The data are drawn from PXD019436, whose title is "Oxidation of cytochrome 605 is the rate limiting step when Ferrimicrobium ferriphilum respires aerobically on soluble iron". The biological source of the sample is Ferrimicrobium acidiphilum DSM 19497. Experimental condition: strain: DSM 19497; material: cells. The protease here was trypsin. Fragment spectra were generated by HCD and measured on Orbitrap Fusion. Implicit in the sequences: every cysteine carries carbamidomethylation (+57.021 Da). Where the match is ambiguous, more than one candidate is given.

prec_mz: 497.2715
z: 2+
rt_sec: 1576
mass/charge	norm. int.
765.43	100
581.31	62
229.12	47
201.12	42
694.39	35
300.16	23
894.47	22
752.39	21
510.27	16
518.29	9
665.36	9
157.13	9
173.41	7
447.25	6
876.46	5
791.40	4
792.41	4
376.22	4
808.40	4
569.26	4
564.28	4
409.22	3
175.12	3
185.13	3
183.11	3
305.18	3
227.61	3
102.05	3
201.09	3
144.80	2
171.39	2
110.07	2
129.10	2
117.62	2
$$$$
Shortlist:
* VEAIATFSR, probability 0.99
Modified residues: none
Formula: C44H72N12O14
Calculated mass: 992.5291 Da
Intensity explained: 80%
Source protein: Methyl-accepting chemotaxis protein McpA (mcpA, A0A0D8FWC1)
Residues: 242-250
Fragment assignments: y7 (765.43), y5 (581.31), b2 (229.12), a2 (201.12), y6 (694.39), b3 (300.16), y8 (894.47), y4 (510.27), int(AI-CO) (157.13), y8-H2O (876.46), y5-NH3 (564.28), y3 (409.22), y1 (175.12), int(AI) (185.13), immonium E (102.05), int(EA) (201.09)
Likely co-fragmented peptide: AGLSFAAAASK [z=2] - y3 (305.18), y4 (376.22), y5 (447.25), y6 (518.29), y7 (665.36), y8 (752.39)